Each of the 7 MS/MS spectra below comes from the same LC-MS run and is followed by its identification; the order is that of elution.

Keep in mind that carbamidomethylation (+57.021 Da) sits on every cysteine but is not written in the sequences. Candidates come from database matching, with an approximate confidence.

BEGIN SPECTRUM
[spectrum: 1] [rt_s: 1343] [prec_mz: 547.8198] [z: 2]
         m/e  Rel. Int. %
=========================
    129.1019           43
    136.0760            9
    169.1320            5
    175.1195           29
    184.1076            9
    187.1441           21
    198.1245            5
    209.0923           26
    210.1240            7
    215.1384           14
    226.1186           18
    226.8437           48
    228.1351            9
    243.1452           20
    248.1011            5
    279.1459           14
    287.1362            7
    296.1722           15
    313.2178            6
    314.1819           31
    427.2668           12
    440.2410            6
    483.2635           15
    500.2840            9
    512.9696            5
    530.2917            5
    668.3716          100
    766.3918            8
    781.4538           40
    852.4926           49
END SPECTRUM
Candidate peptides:
#1 NKALPAPVER (secure)
Modifications: none
Elemental formula: C48H83N15O14
Share of listed intensity explained: 56%
Backbone bonds with an ion: 5 of 9
From protein: Immunoglobulin heavy constant mu (IGHM, H9GZQ9)
Location: 332-341
Neutral mass: 1093.625 Da
Peak annotations:
y1 175.1195
y4 500.2840
y6 668.3716
y7 781.4538
y8 852.4926
b2 243.1452
b3 314.1819
b4 427.2668
y2-NH3 287.1362
b2-NH3 226.1186
b3-H2O 296.1722

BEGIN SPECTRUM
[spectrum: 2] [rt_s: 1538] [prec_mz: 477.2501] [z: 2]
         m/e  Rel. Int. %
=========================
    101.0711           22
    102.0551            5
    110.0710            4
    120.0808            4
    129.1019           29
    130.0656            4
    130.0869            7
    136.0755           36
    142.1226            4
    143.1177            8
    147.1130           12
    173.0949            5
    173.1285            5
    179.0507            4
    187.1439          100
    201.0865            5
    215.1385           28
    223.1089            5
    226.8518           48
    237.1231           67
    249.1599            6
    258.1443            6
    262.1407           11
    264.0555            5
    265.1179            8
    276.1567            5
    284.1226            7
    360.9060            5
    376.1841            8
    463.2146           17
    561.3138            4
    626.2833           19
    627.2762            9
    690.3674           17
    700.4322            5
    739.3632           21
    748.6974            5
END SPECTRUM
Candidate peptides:
#1 TLIYSNN[Deamidated]K (probable)
Modifications: deamidation on N7
Elemental formula: C42H68N10O15
Share of listed intensity explained: 52%
Backbone bonds with an ion: 6 of 7
From protein: Immmunoglobulin lambda light chain variable region (IGL, A0A0A1E458)
Location: 67-74
Neutral mass: 952.486 Da
Peak annotations:
y1 147.1130
y2 262.1407
y3 376.1841
y4 463.2146
y5 626.2833
y6 739.3632
b2 215.1385
y1-H2O 129.1019
y1-NH3 130.0869
y4-H2O++ 223.1089
a2 187.1439
imm(Y) 136.0755

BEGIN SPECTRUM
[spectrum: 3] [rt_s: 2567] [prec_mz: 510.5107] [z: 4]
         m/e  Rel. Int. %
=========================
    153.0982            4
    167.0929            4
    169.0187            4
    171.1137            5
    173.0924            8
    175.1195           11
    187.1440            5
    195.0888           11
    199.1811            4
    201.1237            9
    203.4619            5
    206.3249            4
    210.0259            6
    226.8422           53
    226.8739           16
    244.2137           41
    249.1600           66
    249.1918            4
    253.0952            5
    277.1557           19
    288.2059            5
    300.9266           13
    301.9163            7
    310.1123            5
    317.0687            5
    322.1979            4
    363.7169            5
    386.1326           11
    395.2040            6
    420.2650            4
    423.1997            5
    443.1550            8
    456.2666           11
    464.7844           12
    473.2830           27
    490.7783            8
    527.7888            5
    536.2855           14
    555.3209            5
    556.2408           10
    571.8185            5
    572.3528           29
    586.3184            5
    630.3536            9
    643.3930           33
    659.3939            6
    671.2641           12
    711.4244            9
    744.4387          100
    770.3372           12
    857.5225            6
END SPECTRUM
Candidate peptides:
#1 ISRKPEVTCVVVDLGHDD (probable)
Modifications: only the fixed ones
Elemental formula: C86H143N25O30S
Share of listed intensity explained: 14%
Backbone bonds with an ion: 9 of 17
From protein: Immunoglobulin heavy constant mu (IGHM, H9GZQ9)
Location: 260-277
Neutral mass: 2038.014 Da
Peak annotations:
y3 386.1326
y4 443.1550
y5 556.2408
y6 671.2641
y7 770.3372
b2 201.1237
b6 711.4244
b8++ 456.2666
b9++ 536.2855

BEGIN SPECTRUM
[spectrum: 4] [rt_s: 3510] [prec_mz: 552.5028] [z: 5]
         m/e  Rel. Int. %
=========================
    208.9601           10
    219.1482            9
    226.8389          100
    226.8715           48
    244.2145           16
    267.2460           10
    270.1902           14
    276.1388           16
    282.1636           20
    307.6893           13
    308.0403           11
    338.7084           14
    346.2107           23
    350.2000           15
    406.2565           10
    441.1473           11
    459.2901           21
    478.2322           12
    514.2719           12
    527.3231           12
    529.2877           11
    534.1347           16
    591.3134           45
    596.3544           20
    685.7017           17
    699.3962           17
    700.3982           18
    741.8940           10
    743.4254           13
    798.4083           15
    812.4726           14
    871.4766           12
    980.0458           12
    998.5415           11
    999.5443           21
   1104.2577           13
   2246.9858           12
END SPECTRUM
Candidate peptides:
#1 TTM[Oxidation]KIIPFNRIAIGEGQQFHLGAAK isolated at M+1 (probable)
#2 TTM[Oxidation]KIIPFN[Deamidated]RIAIGEGQQFHLGAAK (outside chance)
Modifications: oxidation on M3
Elemental formula: C124H201N35O34S
Share of listed intensity explained: 32%
Backbone bonds with an ion: 8 of 24
From protein: Fibrinogen gamma chain (FGG, F6W2Y1)
Location: 415-439
Neutral mass: 2757.478 Da (M+1 peak)
Peak annotations (top candidate):
y4 346.2107
y5 459.2901
y6 596.3544
y7 743.4254
y8 871.4766
y9 999.5443
b4 478.2322
b5 591.3134
b5-CH4SO 527.3231
int PFNRIA 699.3962
int PFNRIA isotope 700.3982

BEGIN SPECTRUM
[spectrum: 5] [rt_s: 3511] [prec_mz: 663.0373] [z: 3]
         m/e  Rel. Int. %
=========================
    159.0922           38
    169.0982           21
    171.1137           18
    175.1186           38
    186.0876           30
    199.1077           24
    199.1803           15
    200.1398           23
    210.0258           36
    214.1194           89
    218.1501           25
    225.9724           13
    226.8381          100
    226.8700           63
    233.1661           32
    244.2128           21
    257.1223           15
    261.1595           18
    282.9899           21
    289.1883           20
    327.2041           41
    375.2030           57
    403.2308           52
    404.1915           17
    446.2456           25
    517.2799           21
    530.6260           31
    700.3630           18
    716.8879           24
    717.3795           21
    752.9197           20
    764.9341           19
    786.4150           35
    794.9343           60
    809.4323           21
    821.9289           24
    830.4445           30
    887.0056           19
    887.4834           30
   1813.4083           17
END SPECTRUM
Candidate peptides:
#1 VNLAPFSEELRQRLASR isolated at M+1 (probable)
Modifications: none
Elemental formula: C86H144N28O26
Share of listed intensity explained: 27%
Backbone bonds with an ion: 4 of 16
From protein: Apolipoprotein A-I (APOA1, A0A9L0RR06)
Location: 169-185
Neutral mass: 1986.090 Da (M+1 peak)
Peak annotations:
y1 175.1186
y13++ 794.9343
y14++ 830.4445
y15++ 887.0056
b2 214.1194
b3 327.2041
y13-NH3++ 786.4150
y14-NH3++ 821.9289

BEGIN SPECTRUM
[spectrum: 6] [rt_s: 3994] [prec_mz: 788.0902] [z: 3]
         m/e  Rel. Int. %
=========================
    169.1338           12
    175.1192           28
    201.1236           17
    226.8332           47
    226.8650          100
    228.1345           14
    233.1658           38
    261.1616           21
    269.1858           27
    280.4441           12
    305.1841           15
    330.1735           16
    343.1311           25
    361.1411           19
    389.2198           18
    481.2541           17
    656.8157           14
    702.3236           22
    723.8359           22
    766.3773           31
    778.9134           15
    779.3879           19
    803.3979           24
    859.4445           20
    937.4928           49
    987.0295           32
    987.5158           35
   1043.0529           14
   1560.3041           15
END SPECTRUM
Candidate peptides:
#1 FIQVGVISWGVVDVCKDQRR isolated at M+1 (probable)
Modifications: only the fixed ones
Elemental formula: C105H169N31O29S
Share of listed intensity explained: 30%
Backbone bonds with an ion: 6 of 19
Neutral mass: 2361.249 Da (M+1 peak)
Peak annotations:
y1 175.1192
y7++ 481.2541
y14++ 859.4445
y16++ 937.4928
y17++ 987.0295
b2 261.1616
b3 389.2198
a2 233.1658

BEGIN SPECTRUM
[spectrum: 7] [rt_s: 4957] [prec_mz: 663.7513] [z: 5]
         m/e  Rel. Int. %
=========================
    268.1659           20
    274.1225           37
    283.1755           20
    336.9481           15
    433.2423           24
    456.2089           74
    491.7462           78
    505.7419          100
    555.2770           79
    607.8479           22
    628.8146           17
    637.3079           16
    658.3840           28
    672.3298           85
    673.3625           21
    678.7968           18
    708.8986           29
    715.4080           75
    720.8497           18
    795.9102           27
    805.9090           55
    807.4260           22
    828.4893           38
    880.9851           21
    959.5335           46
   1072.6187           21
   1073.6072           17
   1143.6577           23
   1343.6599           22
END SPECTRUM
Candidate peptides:
#1 ISMRHDGNVVFSPLGLSSAMAALMLGPKGQTK isolated at M+1 (secure)
Modifications: none
Elemental formula: C144H241N41O42S3
Share of listed intensity explained: 84%
Backbone bonds with an ion: 19 of 31
From protein: Serpin family A member 10 (SERPINA10, A0A5F5Q4D2)
Location: 122-153
Neutral mass: 3313.720 Da (M+1 peak)
Peak annotations:
y4 433.2423
y6 658.3840
y7 715.4080
y8 828.4893
y9 959.5335
y10 1072.6187
y11 1143.6577
y12++ 607.8479
y13++ 673.3625
y14++ 708.8986
y16++ 795.9102
y18++ 880.9851
b8++ 456.2089
b9++ 505.7419
b10++ 555.2770
b11++ 628.8146
b12 1343.6599
b12++ 672.3298
b13++ 720.8497
b15++ 805.9090
int PLG 268.1659
int AMA 274.1225
int GPK 283.1755

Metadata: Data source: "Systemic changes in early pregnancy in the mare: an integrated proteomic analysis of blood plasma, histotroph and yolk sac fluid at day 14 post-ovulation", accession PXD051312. This sample is of Equus caballus origin. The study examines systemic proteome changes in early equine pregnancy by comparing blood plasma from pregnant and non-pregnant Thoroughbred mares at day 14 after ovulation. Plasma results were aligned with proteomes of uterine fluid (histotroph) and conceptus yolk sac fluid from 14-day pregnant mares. The sample: health: non-pregnant; time: day 14 post-ovulation. Proteins were cut into peptides with trypsin. Fragmentation used: HCD.